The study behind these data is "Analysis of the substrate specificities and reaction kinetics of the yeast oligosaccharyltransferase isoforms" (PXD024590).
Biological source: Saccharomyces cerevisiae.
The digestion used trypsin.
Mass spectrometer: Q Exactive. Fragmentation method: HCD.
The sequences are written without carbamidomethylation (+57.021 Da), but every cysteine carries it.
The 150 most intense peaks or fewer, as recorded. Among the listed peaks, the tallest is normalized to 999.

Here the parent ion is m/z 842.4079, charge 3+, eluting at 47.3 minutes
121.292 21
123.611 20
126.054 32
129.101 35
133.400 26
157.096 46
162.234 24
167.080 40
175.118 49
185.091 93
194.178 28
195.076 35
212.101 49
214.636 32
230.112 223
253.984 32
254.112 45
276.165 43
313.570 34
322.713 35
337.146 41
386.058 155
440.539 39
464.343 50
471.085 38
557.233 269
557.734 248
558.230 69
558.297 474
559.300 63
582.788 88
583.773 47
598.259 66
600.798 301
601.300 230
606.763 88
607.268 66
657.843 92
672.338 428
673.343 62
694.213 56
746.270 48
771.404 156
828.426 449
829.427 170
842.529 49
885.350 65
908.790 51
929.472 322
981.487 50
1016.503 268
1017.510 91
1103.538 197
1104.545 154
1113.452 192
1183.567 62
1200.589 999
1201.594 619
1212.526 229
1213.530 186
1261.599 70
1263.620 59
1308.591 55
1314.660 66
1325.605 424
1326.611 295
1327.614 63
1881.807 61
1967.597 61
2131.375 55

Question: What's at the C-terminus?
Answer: R, that is, arginine.

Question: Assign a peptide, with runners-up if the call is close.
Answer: {"TQEQM[Oxidation]NHLDVLPSSTGVNPNATR": "very high"}

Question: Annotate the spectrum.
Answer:
175.118,y1
276.165,y2
558.297,y5
672.338,y6
771.404,y7
828.426,y8
929.472,y9
1016.503,y10
1103.538,y11
1200.589,y12
600.798,y12++
230.112,b2
885.350,b7
1113.452,b9
557.233,b9++
1212.526,b10
606.763,b10++
1325.605,b11
1183.567,y12-NH3
212.101,b2-H2O
598.259,b10-NH3++
1308.591,b11-NH3
129.101,int(GV-CO)
157.096,int(GV)
167.080,int(PS-H2O)
185.091,int(PS)
557.734,b9++ iso1
558.230,b9++ iso2
559.300,y5 iso1
601.300,y12++ iso1
607.268,b10++ iso1
673.343,y6 iso1
829.427,y8 iso1
1017.510,y10 iso1
1104.545,y11 iso1
1201.594,y12 iso1
1213.530,b10 iso1
1326.611,b11 iso1
1327.614,b11 iso2

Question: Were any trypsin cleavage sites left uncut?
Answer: None were missed.